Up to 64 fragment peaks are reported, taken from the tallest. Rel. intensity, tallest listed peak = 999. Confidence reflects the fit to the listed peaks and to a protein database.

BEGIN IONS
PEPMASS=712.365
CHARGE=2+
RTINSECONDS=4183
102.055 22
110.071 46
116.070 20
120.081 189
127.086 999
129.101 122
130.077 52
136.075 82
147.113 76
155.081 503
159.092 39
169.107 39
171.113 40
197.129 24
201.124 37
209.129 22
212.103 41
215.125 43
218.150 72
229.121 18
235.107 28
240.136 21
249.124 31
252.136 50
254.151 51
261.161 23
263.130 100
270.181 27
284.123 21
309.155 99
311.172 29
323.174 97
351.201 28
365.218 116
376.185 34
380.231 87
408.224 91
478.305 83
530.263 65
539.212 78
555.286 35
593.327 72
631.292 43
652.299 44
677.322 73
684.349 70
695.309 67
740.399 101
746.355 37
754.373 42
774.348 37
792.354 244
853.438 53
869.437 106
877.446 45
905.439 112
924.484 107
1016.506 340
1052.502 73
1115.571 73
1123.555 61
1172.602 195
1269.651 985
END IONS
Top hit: GPPGVFEFDIFAK (confidence 0.99)
Mods: none
Share of listed intensity explained: 71%
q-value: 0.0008
Peptide ends: one end was not made by the enzyme
Residues whose order the peaks leave open: G1-P2
Peak annotations: [(127.086, "a(2)"), (1269.651, "y(11)"), (155.081, "b(2)"), (1016.506, "y(8)"), (1172.602, "y(10)"), (120.081, "immonium F"), (129.101, "y(1)-H2O"), (365.218, "y(3)"), (869.437, "y(7)"), (740.399, "y(6)"), (309.155, "b(4)"), (408.224, "b(5)"), (380.231, "a(5)"), (478.305, "y(4)"), (539.212, "internal FEFD"), (147.113, "y(1)"), (1115.571, "y(9)"), (218.150, "y(2)"), (593.327, "y(5)"), (530.263, "internal PGVFE"), (254.151, "internal PGV"), (252.136, "b(3)"), (201.124, "y(2)-NH3"), (555.286, "b(6)"), (376.185, "internal VFE"), (351.201, "internal PPGV"), (261.161, "internal IF"), (102.055, "immonium E")]

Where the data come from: Proteins were proteolysed with trypsin.